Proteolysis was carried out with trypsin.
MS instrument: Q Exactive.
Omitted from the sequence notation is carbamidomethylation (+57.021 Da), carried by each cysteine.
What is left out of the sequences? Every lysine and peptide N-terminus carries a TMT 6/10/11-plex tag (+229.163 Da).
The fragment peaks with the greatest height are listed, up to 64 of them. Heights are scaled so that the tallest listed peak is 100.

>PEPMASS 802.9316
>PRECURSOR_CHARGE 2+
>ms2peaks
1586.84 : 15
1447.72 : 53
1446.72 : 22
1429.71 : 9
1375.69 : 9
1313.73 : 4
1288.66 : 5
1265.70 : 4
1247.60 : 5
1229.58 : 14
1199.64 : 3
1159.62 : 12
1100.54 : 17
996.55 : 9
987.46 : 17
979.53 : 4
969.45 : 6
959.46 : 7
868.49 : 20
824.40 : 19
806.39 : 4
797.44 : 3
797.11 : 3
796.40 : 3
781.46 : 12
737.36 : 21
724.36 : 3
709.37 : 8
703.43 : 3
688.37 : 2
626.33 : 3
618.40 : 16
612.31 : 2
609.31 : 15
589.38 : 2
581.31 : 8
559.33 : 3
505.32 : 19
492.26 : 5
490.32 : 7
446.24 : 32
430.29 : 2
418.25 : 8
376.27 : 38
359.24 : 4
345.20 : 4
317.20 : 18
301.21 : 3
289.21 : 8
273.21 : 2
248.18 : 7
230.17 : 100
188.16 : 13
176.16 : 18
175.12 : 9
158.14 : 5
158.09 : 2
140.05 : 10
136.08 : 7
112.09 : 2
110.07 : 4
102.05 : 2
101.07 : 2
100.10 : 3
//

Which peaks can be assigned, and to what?
376.27 (y1) | 505.32 (y2) | 618.40 (y3) | 781.46 (y4) | 868.49 (y5) | 996.55 (y6) | 1159.62 (y7) | 1288.66 (y8) | 317.20 (b1) | 446.24 (b2) | 609.31 (b3) | 737.36 (b4) | 824.40 (b5) | 987.46 (b6) | 1100.54 (b7) | 1229.58 (b8) | 979.53 (y6-17) | 806.39 (b5-18) | 969.45 (b6-18) | 289.21 (a1) | 418.25 (a2) | 581.31 (a3) | 709.37 (a4) | 796.40 (a5) | 959.46 (a6) | 101.07 (imm. Q) | 102.05 (imm. E) | 136.08 (imm. Y) | 230.17 (intact tag)

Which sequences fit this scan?
SEYQSYLEK (confidence 0.99)

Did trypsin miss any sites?
No missed sites.